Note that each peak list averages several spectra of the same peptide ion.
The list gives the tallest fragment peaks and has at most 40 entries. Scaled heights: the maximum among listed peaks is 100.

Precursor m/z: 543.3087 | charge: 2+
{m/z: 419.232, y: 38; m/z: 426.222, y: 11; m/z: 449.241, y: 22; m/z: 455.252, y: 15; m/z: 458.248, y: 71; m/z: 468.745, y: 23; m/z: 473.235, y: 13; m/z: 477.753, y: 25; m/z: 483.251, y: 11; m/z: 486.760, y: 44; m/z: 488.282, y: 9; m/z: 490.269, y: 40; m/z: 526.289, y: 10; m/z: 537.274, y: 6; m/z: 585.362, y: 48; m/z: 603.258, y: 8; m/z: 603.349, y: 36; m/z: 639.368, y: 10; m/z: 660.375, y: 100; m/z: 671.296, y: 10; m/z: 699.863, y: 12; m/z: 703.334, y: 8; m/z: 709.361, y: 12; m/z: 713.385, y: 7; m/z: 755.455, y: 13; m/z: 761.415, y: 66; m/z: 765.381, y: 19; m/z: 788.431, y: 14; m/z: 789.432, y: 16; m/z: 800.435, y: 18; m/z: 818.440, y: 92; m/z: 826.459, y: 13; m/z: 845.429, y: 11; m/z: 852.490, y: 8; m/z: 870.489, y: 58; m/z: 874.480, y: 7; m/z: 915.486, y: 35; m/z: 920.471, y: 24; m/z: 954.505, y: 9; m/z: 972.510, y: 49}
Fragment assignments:
mz,ion
419.232,y3
490.269,y4
603.349,y5
660.375,y6
761.415,y7
818.440,y8
915.486,y9
458.248,y9 2+
972.510,y10
486.760,y10 2+
426.222,b5
483.251,b6
473.235,y4-NH3
800.435,y8-H2O
449.241,y9-H2O 2+
954.505,y10-H2O
477.753,y10-H2O 2+
455.252,a6
First choice: IGPGTGLAPFR
Reliability: 99%
Monoisotopic mass: 1084.6029 Da
Cleavages seen: 8 of 10
Residues whose order the peaks leave open: P9-R11

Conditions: Sample organism: Zea mays. Frag. method: CID.